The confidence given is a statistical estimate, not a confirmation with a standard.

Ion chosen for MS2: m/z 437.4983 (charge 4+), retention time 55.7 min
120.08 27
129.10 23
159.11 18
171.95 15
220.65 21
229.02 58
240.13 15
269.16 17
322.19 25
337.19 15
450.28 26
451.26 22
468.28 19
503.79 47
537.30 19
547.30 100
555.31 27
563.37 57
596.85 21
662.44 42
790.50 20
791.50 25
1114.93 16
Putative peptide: KEPISVSSEQVLKFR - 0.99
Mods: none; Molecular formula: C78H131N21O24; Theoretical neutral mass: 1745.9676 Da; Explained intensity: 71%; Backbone bonds with an ion: 9 of 14; From protein: Carbonic anhydrase 2 (CA2, P00918); Observed mass: 1745.964 Da; Residues whose order the peaks leave open: K1-I4, S8-E9, F14-R15
What each peak is: {"547.30": "y(9)++", "563.37": "y(4)", "503.79": "y(8)++", "662.44": "y(5)", "120.08": "imm(F)", "555.31": "b(5)", "450.28": "y(3)", "322.19": "y(2)", "451.26": "b(4)-NH3", "596.85": "y(10)++", "790.50": "y(6)", "468.28": "b(4)", "537.30": "b(5)-H2O", "337.19": "b(3)-H2O", "240.13": "b(2)-H2O"}

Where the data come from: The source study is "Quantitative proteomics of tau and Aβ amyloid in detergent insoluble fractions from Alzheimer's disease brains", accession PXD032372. The sample was prepared from Homo sapiens. Sample conditions: material: frontal cortex; clinical group: Alzheimer's disease. The proteins were cleaved with Lys-N. Spectra were recorded on Orbitrap Eclipse using HCD fragmentation.